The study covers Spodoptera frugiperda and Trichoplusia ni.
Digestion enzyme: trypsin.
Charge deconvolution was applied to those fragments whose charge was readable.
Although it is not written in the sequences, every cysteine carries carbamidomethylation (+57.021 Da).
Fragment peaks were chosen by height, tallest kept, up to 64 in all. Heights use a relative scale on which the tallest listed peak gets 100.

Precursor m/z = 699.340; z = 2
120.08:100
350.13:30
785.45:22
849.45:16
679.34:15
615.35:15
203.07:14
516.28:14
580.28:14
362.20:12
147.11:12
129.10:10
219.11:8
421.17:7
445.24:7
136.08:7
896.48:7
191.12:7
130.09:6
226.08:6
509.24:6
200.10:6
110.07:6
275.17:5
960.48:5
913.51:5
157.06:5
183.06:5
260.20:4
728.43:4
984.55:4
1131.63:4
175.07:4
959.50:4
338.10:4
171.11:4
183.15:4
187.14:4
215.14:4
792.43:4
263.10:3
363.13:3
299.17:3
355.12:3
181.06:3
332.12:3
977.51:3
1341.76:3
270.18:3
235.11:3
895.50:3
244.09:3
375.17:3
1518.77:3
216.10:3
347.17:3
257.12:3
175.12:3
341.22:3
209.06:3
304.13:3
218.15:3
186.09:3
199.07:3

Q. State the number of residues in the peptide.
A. Its length is 14 residues.

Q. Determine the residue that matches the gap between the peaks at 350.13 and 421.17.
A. The observed gap, 71.04, agrees with the residue mass of alanine (A), 71.04.

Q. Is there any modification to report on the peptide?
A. Yes - oxidation on M10.

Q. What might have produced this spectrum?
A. SDFAQGIVAM(ox)SGAK, very strong, 99%

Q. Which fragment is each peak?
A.
147.11	y1+
218.15	y2+
275.17	y3+
362.20	y4+
509.24	y5+
580.28	y6+
679.34	y7+
792.43	y8+
849.45	y9+
977.51	y10+
203.07	b2+
350.13	b3+
421.17	b4+
129.10	y1-H2O+
130.09	y1-NH3+
445.24	y5-CH4SO+
516.28	y6-CH4SO+
615.35	y7-CH4SO+
728.43	y8-CH4SO+
785.45	y9-CH4SO+
913.51	y10-CH4SO+
959.50	y10-H2O+
960.48	y10-NH3+
984.55	y11-CH4SO+
332.12	b3-H2O+
175.07	a2+
171.11	int. GI
186.09	int. QG
191.12	int. FA-CO
200.10	int. AQ
216.10	int. SGA
219.11	int. FA
235.11	int. DF-CO
257.12	int. AQG
263.10	int. DF
270.18	int. GIV
299.17	int. QGI
341.22	int. GIVA
347.17	int. FAQ
363.13	int. AM(ox)SG
120.08	imm F

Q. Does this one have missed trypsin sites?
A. Count: 0.

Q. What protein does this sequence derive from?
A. Protein nessun dorma (LOC118281720, A0A9R0EXH0, Spodoptera frugiperda), residues 389 to 402 (other genes whose proteins hold it: 2).

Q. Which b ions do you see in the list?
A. b2, b3 and b4.